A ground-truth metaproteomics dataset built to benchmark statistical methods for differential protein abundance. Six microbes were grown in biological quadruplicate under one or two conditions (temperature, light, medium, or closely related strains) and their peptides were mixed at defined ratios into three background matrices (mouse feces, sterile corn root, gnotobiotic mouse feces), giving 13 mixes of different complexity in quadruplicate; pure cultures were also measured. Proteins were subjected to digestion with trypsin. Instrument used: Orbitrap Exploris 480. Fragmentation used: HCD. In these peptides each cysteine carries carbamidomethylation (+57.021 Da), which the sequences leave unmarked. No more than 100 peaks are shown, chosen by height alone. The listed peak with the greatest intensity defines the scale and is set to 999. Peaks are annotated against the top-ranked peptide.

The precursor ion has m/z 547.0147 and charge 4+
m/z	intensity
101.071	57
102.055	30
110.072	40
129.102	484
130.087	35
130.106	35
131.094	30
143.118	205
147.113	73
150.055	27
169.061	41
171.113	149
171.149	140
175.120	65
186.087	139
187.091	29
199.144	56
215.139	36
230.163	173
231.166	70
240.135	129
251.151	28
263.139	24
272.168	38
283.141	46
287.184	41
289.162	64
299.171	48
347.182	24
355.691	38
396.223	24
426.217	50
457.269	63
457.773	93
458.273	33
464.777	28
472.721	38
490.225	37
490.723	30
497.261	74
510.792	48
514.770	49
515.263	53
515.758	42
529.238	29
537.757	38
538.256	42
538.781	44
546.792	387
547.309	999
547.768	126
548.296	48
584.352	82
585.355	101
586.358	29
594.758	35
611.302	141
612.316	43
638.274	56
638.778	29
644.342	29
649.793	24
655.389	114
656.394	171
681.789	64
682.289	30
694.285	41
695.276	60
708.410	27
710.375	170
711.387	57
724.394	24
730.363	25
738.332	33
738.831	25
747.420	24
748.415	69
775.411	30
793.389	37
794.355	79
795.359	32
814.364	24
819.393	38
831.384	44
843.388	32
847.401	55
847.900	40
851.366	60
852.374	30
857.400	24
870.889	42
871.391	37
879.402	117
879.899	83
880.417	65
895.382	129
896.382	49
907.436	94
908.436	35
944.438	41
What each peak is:
  175.120 y1 +R
  289.162 y2 +N
  426.217 y3 +H
  497.261 y4 +A
  611.302 y5 +N
  857.400 y7 +M(ox)V
  944.438 y8 +S
  472.721 y8++
  594.758 y10++ +DE
  638.274 y11++ +S
  681.789 y12++ +S
  879.402 y16++
  171.113 b2 +VA
  710.375 b7
  355.691 b7++
  738.332 b14++
  880.417 b17++ +VNA
  649.793 y12-CH4SO++
  847.401 y16-CH4SO++
  870.889 y16-NH3++
  347.182 b7-NH3++
  143.118 a2
  283.141 internal PGQ
  299.171 internal GQL
  396.223 internal PGQL
  101.071 Q immonium
  102.055 E immonium
  110.072 H immonium
  638.778 y11++ isotope
  682.289 y12++ isotope
  738.831 b14++ isotope
  847.900 y16-CH4SO++ isotope
  871.391 y16-NH3++ isotope
  879.899 y16++ isotope
Interpretation: VAEKPGQLSSDESM(ox)VNAHNR (confidence 99%)
Modified residues: oxidation on M14
Elemental formula: C88H145N29O34S
Calculated monoisotopic mass: 2184.0229 Da
Mass error: +3.1 ppm
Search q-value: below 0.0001
Source protein: Exopolysaccharide glucosyl ketal-pyruvate-transferase (pssM, Q9FCP2)
Protein's organism: Rhizobium leguminosarum